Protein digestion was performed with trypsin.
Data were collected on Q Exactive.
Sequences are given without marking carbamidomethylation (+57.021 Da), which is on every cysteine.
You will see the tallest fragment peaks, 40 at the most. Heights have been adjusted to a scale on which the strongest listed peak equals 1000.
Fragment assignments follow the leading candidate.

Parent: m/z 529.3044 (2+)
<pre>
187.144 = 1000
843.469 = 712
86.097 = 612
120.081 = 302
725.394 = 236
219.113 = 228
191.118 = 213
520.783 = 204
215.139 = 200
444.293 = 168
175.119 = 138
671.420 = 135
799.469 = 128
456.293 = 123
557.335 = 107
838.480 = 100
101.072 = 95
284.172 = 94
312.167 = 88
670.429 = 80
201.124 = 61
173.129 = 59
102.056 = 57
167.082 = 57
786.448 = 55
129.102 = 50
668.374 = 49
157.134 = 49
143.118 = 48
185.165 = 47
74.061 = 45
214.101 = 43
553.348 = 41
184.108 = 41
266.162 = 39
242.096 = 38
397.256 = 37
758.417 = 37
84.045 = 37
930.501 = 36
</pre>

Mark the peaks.
74.06 is a1; 86.10 is imm. L/I; 175.12 is y1; 187.14 is a2; 215.14 is b2; 444.29 is y4; 671.42 is y6; 786.45 is y7; 843.47 is y8

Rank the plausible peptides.
- TLGDNIAVVR (confidence 99%)
Likely interfering peptide: QMEITPAIR (2+, m/z 529.79): 456.29 is y4; 557.34 is y5; 670.43 is y6; 799.47 is y7; 930.50 is y8